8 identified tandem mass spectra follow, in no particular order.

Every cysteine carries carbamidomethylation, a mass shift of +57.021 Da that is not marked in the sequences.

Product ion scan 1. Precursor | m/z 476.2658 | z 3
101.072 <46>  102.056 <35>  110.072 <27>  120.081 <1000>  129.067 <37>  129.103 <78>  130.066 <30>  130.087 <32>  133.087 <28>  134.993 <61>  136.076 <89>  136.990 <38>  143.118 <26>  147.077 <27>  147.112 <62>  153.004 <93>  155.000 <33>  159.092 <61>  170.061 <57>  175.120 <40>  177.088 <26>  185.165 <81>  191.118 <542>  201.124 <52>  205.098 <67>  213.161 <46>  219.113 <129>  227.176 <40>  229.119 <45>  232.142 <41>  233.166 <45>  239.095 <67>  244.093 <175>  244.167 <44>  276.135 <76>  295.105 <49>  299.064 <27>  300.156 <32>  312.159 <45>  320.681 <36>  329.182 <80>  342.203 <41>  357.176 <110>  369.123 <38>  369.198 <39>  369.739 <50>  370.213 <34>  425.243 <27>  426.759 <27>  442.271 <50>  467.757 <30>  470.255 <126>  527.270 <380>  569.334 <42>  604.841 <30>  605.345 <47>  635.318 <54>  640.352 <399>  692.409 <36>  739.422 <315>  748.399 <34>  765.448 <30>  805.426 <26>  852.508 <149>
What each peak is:
- 175.120: y1 +R
- 232.142: y2 +G
- 369.198: y3 +H
- 470.255: y4 +T
- 527.270: y5 +G
- 640.352: y6 +L
- 320.681: y6 2+
- 739.422: y7 +V
- 370.213: y7 2+
- 852.508: y8 +L
- 426.759: y8 2+
- 604.841: y12 2+
- 219.113: b2 +AF
- 276.135: b3 +G
- 191.118: a2
- 101.072: internal GA-CO
- 129.067: internal GA
- 185.165: internal LV-CO
- 201.124: internal DL-CO
- 205.098: internal FG
- 213.161: internal LV
- 227.176: internal LL
- 229.119: internal DL
- 244.093: internal GAD
- 300.156: internal ADL
- 342.203: internal DLL
- 357.176: internal GADL
- 110.072: imm. H
- 120.081: imm. F
Top candidate: AFGADLLVLGTHGR
Est. probability: 99%
Error: +1.9 ppm
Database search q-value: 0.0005
Taxon: Burkholderia thailandensis
Observed mass: 1425.776 Da

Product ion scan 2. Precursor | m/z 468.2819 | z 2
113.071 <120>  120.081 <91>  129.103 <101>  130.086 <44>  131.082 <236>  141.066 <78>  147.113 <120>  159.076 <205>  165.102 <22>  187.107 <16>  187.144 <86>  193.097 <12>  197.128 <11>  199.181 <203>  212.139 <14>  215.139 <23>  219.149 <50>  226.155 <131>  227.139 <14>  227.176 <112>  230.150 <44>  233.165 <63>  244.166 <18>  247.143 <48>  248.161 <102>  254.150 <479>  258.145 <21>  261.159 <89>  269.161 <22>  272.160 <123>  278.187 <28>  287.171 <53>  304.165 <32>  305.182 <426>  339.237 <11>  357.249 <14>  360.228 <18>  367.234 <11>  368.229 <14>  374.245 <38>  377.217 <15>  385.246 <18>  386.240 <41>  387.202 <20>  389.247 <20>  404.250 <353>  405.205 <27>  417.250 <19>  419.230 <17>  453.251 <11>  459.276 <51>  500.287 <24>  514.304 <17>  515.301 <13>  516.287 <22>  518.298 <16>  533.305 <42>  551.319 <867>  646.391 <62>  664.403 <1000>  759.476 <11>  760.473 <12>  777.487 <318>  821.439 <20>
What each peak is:
- 147.113: y1 +K
- 248.161: y2 +T
- 305.182: y3 +G
- 404.250: y4 +V
- 551.319: y5 +F
- 664.403: y6 +L
- 777.487: y7 +I
- 389.247: y7 2+
- 159.076: b2 +GT
- 272.160: b3 +I
- 385.246: b4 +L
- 129.103: y1-H2O
- 130.086: y1-NH3
- 230.150: y2-H2O
- 287.171: y3-H2O
- 386.240: y4-H2O
- 533.305: y5-H2O
- 646.391: y6-H2O
- 759.476: y7-H2O
- 141.066: b2-H2O
- 254.150: b3-H2O
- 367.234: b4-H2O
- 514.304: b5-H2O
- 131.082: a2
- 244.166: a3
- 357.249: a4
- 459.276: prec-H2O 2+
- 187.144: internal TI-CO
- 197.128: internal TI-H2O
- 199.181: internal IL-CO
- 215.139: internal TI
- 219.149: internal FV-CO
- 227.176: internal IL
- 233.165: internal LF-CO
- 247.143: internal FV
- 258.145: internal VGT
- 261.159: internal LF
- 304.165: internal FVG
- 360.228: internal LFV
- 374.245: internal ILF
- 417.250: internal LFVG
- 120.081: imm. F
Top candidate: GTILFVGTK
Est. probability: 99%
Error: +0.5 ppm
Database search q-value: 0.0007
Taxon: Burkholderia thailandensis
Observed mass: 934.549 Da

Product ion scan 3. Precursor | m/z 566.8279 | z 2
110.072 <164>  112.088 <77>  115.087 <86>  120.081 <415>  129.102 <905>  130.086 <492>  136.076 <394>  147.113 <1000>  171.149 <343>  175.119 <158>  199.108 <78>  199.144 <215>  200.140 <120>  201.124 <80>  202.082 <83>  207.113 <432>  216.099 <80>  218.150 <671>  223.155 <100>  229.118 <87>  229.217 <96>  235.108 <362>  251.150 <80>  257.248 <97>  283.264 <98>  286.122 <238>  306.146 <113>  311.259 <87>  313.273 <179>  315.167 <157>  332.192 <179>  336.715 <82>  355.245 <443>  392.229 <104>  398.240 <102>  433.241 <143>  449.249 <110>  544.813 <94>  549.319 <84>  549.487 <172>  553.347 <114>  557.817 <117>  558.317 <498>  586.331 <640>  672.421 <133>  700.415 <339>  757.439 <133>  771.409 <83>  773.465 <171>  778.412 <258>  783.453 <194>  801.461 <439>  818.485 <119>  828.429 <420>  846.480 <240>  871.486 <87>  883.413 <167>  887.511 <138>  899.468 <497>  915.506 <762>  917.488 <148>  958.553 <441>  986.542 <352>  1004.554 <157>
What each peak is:
- 147.113: y1 +K
- 218.150: y2 +A
- 332.192: y3 +N
- 433.241: y4 +T
- 778.412: y7 +PTF
- 199.144: b2 +VV
- 355.245: b3 +R
- 553.347: b5 +PT
- 700.415: b6 +F
- 801.461: b7 +T
- 915.506: b8 +N
- 986.542: b9 +A
- 129.102: y1-H2O
- 130.086: y1-NH3
- 200.140: y2-H2O
- 201.124: y2-NH3
- 315.167: y3-NH3
- 917.488: y8-NH3
- 783.453: b7-H2O
- 392.229: b7-H2O 2+
- 449.249: b8-H2O 2+
- 171.149: a2
- 672.421: a6
- 773.465: a7
- 887.511: a8
- 958.553: a9
- 557.817: prec-H2O 2+
- 558.317: prec-NH3 2+
- 199.108: internal PT
- 216.099: internal TN
- 112.088: imm. R-NH3
- 120.081: imm. F
Top candidate: VVRPTFTNAK
Est. probability: 99%
Error: +1.1 ppm
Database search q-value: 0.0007
Taxon: Burkholderia thailandensis
Observed mass: 1131.641 Da

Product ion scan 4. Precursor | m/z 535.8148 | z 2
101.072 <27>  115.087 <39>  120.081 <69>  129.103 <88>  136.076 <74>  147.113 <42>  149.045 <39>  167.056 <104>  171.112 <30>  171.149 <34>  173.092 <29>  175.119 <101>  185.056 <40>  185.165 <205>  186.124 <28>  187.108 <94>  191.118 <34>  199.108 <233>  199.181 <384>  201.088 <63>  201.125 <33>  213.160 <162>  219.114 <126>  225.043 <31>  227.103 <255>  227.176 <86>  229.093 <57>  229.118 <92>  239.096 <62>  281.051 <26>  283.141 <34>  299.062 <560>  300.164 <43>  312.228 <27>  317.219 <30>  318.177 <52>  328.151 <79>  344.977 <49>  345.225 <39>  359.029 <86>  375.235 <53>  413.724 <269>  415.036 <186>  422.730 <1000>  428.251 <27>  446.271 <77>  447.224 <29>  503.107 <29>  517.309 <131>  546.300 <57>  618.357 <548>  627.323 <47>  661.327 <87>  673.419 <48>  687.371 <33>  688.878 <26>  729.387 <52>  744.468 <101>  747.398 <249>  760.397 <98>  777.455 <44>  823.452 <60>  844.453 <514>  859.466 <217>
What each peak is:
- 175.119: y1 +R
- 375.235: y3 +SI
- 446.271: y4 +A
- 517.309: y5 +A
- 618.357: y6 +T
- 747.398: y7 +E
- 844.453: y8 +P
- 422.730: y8 2+
- 227.176: b2 +LL
- 729.387: y7-H2O
- 413.724: y8-H2O 2+
- 199.181: a2
- 173.092: internal TA
- 199.108: internal PE-CO
- 201.125: internal SI
- 227.103: internal PE
- 328.151: internal PET
Top candidate: LLPETAASIR
Est. probability: 99%
Error: +1.8 ppm
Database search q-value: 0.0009
Taxon: Burkholderia thailandensis
Observed mass: 1069.615 Da

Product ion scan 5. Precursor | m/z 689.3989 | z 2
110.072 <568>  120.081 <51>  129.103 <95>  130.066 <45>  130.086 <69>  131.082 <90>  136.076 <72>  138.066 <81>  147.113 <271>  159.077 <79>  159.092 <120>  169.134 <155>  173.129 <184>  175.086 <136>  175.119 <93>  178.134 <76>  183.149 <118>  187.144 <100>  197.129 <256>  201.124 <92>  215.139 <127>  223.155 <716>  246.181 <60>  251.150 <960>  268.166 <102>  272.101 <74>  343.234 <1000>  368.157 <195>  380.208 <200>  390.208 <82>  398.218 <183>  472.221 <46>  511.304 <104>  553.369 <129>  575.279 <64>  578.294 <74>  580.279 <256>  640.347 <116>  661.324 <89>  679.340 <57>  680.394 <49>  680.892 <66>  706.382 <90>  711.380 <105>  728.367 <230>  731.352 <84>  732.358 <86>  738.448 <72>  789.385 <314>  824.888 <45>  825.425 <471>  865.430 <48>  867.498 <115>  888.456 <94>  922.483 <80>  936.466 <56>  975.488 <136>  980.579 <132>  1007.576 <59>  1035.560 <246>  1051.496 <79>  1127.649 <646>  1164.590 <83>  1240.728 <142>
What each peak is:
- 147.113: y1 +K
- 246.181: y2 +V
- 343.234: y3 +P
- 553.369: y5 +PI
- 738.448: y7 +AN
- 867.498: y8 +E
- 980.579: y9 +I
- 1127.649: y10 +F
- 1240.728: y11 +L
- 251.150: b2 +HL
- 398.218: b3 +F
- 511.304: b4 +I
- 640.347: b5 +E
- 711.380: b6 +A
- 825.425: b7 +N
- 922.483: b8 +P
- 1035.560: b9 +I
- 129.103: y1-H2O
- 130.086: y1-NH3
- 380.208: b3-H2O
- 223.155: a2
- 680.394: prec-H2O 2+
- 680.892: prec-NH3 2+
- 169.134: internal PV-CO
- 197.129: internal PV
- 110.072: imm. H
- 120.081: imm. F
Top candidate: HLFIEANPIPVK
Est. probability: 99%
Error: +1.2 ppm
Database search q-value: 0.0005
Taxon: Burkholderia thailandensis
Observed mass: 1376.783 Da

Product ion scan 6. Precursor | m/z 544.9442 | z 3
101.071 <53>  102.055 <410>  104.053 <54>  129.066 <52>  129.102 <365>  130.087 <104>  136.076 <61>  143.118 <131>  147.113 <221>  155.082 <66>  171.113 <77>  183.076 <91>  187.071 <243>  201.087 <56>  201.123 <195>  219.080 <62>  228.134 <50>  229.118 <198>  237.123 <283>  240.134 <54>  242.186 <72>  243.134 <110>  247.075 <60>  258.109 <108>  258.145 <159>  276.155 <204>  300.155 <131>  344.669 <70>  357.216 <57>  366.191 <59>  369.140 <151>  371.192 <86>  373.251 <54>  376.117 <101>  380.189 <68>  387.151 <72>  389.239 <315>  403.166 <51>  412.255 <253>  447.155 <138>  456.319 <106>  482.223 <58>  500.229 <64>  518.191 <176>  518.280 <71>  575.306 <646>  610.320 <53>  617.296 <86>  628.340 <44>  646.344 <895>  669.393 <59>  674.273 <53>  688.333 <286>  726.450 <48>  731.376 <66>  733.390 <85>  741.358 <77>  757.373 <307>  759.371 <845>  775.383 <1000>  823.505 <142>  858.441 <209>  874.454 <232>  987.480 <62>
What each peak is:
- 147.113: y1 +K
- 276.155: y2 +E
- 389.239: y3 +L
- 518.280: y4 +E
- 575.306: y5 +G
- 646.344: y6 +A
- 775.383: y7 +E
- 874.454: y8 +V
- 242.186: b2 +LK
- 357.216: b3 +D
- 617.296: b5 +ME
- 688.333: b6 +A
- 344.669: b6 2+
- 759.371: b7 +A
- 380.189: b7 2+
- 858.441: b8 +V
- 987.480: b9 +E
- 129.102: y1-H2O
- 130.087: y1-NH3
- 258.145: y2-H2O
- 757.373: y7-H2O
- 741.358: b7-H2O
- 731.376: a7
- 101.071: internal AG-CO
- 129.066: internal AG
- 143.118: internal AV-CO
- 171.113: internal AV
- 183.076: internal EA-H2O
- 187.071: internal GE
- 201.087: internal EA
- 201.123: internal VE-CO
- 219.080: internal DM-CO
- 229.118: internal VE
- 243.134: internal EL
- 247.075: internal DM
- 258.109: internal EAG
- 300.155: internal AVE
- 371.192: internal EAAV
- 376.117: internal DME
- 387.151: internal EAGE
- 403.166: internal MEAA
- 447.155: internal DMEA
- 102.055: imm. E
- 104.053: imm. M
Top candidate: LKDMEAAVEAGELEK
Est. probability: 99%
Error: +1.9 ppm
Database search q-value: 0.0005
Taxon: Burkholderia thailandensis
Observed mass: 1631.811 Da

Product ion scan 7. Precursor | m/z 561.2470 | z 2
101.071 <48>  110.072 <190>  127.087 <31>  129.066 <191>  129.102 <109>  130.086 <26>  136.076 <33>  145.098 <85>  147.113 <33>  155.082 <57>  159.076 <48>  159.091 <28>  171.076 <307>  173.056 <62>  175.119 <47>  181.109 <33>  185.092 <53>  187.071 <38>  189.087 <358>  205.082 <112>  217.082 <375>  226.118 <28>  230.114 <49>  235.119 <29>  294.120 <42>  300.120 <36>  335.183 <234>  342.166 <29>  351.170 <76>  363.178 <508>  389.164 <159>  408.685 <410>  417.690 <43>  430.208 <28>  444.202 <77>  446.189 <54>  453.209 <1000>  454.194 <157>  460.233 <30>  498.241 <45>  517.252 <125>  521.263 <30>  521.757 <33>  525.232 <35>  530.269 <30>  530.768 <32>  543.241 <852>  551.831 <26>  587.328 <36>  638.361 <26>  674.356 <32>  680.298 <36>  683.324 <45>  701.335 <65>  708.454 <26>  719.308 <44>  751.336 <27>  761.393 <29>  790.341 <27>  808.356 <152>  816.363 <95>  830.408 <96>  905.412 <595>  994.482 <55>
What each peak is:
- 205.082: y2 +DA
- 389.164: y4 +PS
- 446.189: y5 +G
- 543.241: y6 +P
- 680.298: y7 +H
- 751.336: y8 +A
- 808.356: y9 +G
- 905.412: y10 +P
- 453.209: y10 2+
- 217.082: b2 +TD
- 187.071: y2-H2O
- 525.232: y6-H2O
- 790.341: y9-H2O
- 444.202: y10-H2O 2+
- 189.087: a2
- 101.071: internal GA-CO
- 127.087: internal PG-CO
- 129.066: internal GA
- 155.082: internal PG
- 185.092: internal PS
- 226.118: internal PGA
- 235.119: internal HP
- 300.120: internal PSD
- 363.178: internal PGAH
- 454.194: internal PGPSD
- 460.233: internal PGAHP
- 517.252: internal PGAHPG
- 110.072: imm. H
Top candidate: TDPGAHPGPSDA
Est. probability: 99%
Error: +0.8 ppm
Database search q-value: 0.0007
Taxon: Burkholderia thailandensis
Observed mass: 1120.479 Da

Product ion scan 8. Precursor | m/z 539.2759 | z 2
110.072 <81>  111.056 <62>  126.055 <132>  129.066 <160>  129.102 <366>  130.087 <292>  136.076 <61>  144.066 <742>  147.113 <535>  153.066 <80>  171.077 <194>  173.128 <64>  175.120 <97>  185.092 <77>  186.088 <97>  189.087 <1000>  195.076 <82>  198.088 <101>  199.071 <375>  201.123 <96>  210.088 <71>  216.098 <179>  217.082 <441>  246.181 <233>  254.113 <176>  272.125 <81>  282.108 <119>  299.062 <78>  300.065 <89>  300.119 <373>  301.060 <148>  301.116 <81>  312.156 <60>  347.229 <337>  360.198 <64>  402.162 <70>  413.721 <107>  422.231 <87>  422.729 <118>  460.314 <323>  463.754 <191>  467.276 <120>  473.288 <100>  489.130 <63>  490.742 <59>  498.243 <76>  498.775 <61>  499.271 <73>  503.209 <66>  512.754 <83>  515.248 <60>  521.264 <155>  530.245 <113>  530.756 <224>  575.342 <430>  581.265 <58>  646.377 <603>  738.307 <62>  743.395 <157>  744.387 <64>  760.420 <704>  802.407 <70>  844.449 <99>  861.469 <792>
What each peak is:
- 147.113: y1 +K
- 246.181: y2 +V
- 347.229: y3 +T
- 460.314: y4 +L
- 575.342: y5 +D
- 646.377: y6 +A
- 760.420: y7 +N
- 861.469: y8 +T
- 217.082: b2 +DT
- 503.209: b5 +TNA
- 129.102: y1-H2O
- 130.087: y1-NH3
- 743.395: y7-NH3
- 844.449: y8-NH3
- 422.231: y8-H2O 2+
- 422.729: y8-NH3 2+
- 199.071: b2-H2O
- 300.119: b3-H2O
- 189.087: a2
- 530.756: prec-NH3 2+
- 173.128: internal TV-CO
- 186.088: internal NA
- 198.088: internal TN-H2O
- 201.123: internal TV
- 216.098: internal TN
- 301.116: internal NAD
- 402.162: internal TNAD
Top candidate: DTTNADLTVK
Est. probability: 99%
Error: +2.1 ppm
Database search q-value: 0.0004
Taxon: Burkholderia thailandensis
Observed mass: 1076.537 Da

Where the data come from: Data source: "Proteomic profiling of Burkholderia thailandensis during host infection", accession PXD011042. Species listed for the study: Homo sapiens and Burkholderia thailandensis. The study applies BONCAT labelling (azidonorleucine incorporated through an engineered methionyl-tRNA synthetase, then biotin click chemistry and streptavidin enrichment) to Burkholderia thailandensis. It profiles the bacterial proteome during infection of A549 human lung epithelial cells and compares it with bacterial monoculture in LB. Input lysates and enriched eluates were analysed, with three biological replicates per condition for the quantitative comparison. Peptides were produced with trypsin as the protease. Instrument of acquisition: Q Exactive.